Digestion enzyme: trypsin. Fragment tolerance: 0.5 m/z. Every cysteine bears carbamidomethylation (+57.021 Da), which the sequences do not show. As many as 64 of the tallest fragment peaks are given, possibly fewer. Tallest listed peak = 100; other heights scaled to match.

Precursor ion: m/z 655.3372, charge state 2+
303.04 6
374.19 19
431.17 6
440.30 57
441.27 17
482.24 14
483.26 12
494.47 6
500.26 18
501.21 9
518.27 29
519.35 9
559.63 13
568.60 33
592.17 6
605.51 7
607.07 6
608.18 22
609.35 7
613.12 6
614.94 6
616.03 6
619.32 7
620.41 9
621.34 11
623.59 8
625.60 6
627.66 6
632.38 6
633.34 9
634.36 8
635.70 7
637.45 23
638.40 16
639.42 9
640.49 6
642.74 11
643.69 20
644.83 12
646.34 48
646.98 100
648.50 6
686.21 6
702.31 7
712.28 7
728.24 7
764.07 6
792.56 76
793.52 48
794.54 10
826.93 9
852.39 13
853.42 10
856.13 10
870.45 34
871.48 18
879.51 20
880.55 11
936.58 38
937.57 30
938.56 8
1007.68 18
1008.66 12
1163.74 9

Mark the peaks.
303.04 b3 | 374.19 b4 | 431.17 b5 | 440.30 y4 | 441.27 y4 iso1 | 494.47 y5-17 | 500.26 b6-18 | 518.27 b6 | 519.35 b6 iso1 | 568.60 y12^2+ | 646.34 prec-18^2+ | 702.31 b8 | 792.56 y8 | 793.52 y8 iso1 | 852.39 b10-18 | 870.45 b10 | 871.48 b10 iso1 | 879.51 y9 | 880.55 y9 iso1 | 936.58 y10 | 1007.68 y11 | 1008.66 y11 iso1 | 1163.74 b13

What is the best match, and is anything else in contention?
SSQAGSPSPAPPVK
Estimated probability: 0.99

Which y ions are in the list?
y4, y8, y9, y10, y11 and y12.